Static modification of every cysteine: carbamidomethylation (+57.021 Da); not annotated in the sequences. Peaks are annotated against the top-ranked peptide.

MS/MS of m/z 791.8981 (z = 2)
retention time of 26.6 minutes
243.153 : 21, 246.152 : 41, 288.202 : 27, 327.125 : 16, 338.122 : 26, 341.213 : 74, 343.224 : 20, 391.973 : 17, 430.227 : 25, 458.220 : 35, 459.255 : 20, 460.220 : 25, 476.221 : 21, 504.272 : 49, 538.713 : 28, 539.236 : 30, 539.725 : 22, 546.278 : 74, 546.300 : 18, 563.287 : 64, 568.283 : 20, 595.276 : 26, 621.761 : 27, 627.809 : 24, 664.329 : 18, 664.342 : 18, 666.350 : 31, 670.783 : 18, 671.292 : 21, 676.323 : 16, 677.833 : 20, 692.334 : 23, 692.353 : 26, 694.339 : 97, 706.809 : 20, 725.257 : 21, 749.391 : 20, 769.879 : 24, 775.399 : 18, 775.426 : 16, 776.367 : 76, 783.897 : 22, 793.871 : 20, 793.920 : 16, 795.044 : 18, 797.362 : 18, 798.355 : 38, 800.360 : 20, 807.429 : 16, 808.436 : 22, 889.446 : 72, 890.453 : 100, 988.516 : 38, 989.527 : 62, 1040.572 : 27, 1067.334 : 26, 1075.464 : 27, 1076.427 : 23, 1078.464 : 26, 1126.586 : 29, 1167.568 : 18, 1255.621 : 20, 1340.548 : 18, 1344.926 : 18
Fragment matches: y2 = 288.202; y4 = 546.278; y6 = 776.367; y7 = 889.446; y8 = 988.516; y9(2+) = 563.287; y10(2+) = 627.809; b5 = 458.220; b6 = 595.276; b7 = 694.339; b8 = 807.429; b7-18 = 676.323; b9-18 = 890.453; a7 = 666.350
Peptide: SLGAEHVITEEELR - 0.99
Chemical formula: C67H111N19O25
Mass error: -11.5 ppm
Matched intensity: 36%
Bond coverage: 7 of 13
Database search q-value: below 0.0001
Residues the ladder does not order: S1-A4, T9-E10, L13-R14

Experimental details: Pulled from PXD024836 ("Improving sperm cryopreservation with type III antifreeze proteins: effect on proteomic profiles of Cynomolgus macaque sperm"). Protein digestion was performed with trypsin. The instrument used was timsTOF Pro.